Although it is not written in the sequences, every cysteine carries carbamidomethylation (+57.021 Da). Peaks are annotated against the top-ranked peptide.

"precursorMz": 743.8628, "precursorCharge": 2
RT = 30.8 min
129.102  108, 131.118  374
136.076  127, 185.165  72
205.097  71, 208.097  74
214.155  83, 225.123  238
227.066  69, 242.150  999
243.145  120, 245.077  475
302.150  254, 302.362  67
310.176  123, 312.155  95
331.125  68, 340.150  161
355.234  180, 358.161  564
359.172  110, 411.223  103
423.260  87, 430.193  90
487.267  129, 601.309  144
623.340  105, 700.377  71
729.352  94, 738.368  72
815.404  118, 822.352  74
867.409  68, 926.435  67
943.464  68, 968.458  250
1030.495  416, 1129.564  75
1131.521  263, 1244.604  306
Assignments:
y1	205.097
y2	302.150
y3	359.172
y4	487.267
y5	601.309
y6	700.377
y7	815.404
y8	943.464
y9	1030.495
y10	1129.564
b2	245.077
b3	358.161
y8-NH3	926.435
b2-H2O	227.066
b3-H2O	340.150
internal SQD	331.125
internal VSQD	430.193
Top hit: EDLVSQDVNKGPW - 99%
Chemical formula: C65H99N17O23
Cleavages seen: 11 of 12
From protein: Type 4 apparatus protein DotM (dotM, Q5ZYC7)
Protein positions: 147-159
Taxon: Legionella pneumophila

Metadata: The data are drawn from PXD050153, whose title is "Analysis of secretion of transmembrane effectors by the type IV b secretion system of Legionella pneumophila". The sample under study is from Legionella pneumophila. The enzyme used for digestion was trypsin. Setup: Q Exactive, HCD.